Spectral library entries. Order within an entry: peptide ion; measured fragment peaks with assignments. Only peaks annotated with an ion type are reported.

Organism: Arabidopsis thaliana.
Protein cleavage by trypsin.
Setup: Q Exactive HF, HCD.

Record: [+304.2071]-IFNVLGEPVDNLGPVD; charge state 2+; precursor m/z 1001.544
x=778.476 y=100 [b4]
x=169.133 y=95 [PV-CO internal]
x=1077.623 y=90 [b7]
x=679.408 y=77 [b3]
x=155.081 y=73 [GP internal]
x=418.297 y=65 [b1]
x=891.560 y=60 [b5]
x=197.128 y=58 [PV internal]
x=330.165 y=57 [y3]
x=948.581 y=38 [b6]
x=254.150 y=38 [GPV internal]
x=387.187 y=35 [y4]
x=312.155 y=32 [y3-H2O]
x=426.197 y=29 [PVDN internal]
x=565.366 y=27 [b2]
x=390.303 y=26 [a1]
x=750.481 y=25 [a4]
x=539.281 y=21 [PVDNL internal]
x=1049.629 y=19 [a7]
x=305.214 y=16 [whole tag]
x=233.113 y=13 [y2]
x=230.077 y=8 [DN internal]
x=863.565 y=6 [a5]
x=651.414 y=6 [a3]
x=343.160 y=6 [DNL internal]
x=369.176 y=6 [y4-H2O]
x=1060.597 y=5 [b7-NH3]
x=1273.742 y=5 [b9]
x=596.304 y=5 [y6-H2O]
x=228.134 y=5 [NL internal]
x=500.271 y=4 [y5]
x=1502.806 y=4 [b11]
x=284.123 y=4 [GEP internal]
x=1388.769 y=4 [b10]
x=268.165 y=4 [LGP internal]
x=367.233 y=3 [LGPV internal]
x=925.464 y=3 [y9]
x=397.205 y=3 [LGEP internal]
x=537.368 y=3 [a2]
Confidence: firm

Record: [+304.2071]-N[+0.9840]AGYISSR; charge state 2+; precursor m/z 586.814
x=753.389 y=100 [y7]
x=175.119 y=34 [y1]
x=420.242 y=34 [b1]
x=136.076 y=28 [Y immonium]
x=711.363 y=18 [b4]
x=305.214 y=16 [whole tag]
x=158.092 y=10 [y1-NH3]
x=548.300 y=8 [b3]
x=292.129 y=7 [AGY internal]
x=112.087 y=7 [R-NH3 immonium]
x=332.157 y=6 [y3-NH3]
x=683.367 y=6 [a4]
x=735.379 y=6 [y7-H2O]
x=262.151 y=6 [y2]
x=682.357 y=4 [y6]
x=245.125 y=4 [y2-NH3]
x=349.184 y=3 [y3]
Confidence: firm

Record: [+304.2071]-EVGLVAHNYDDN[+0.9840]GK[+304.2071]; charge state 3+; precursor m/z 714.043
x=110.072 y=100 [H immonium]
x=703.430 y=59 [b4]
x=508.341 y=57 [y2]
x=873.535 y=55 [b6]
x=451.319 y=49 [y1]
x=802.498 y=41 [b5]
x=590.347 y=31 [b3]
x=623.367 y=22 [y3]
x=434.257 y=20 [b1]
x=305.214 y=20 [whole tag]
x=675.436 y=15 [a4]
x=136.076 y=15 [Y immonium]
x=562.823 y=14 [b8++]
x=738.392 y=13 [y4]
x=252.109 y=12 [HN internal]
x=533.325 y=12 [b2]
x=853.417 y=12 [y5]
x=209.103 y=10 [AH internal]
x=505.800 y=9 [b7++]
x=606.342 y=9 [y3-NH3]
x=181.108 y=7 [AH-CO internal]
x=774.503 y=6 [a5]
x=406.260 y=5 [a1]
x=634.296 y=5 [y8++]
x=323.146 y=5 [AHN internal]
x=102.055 y=4 [E immonium]
Confidence: firm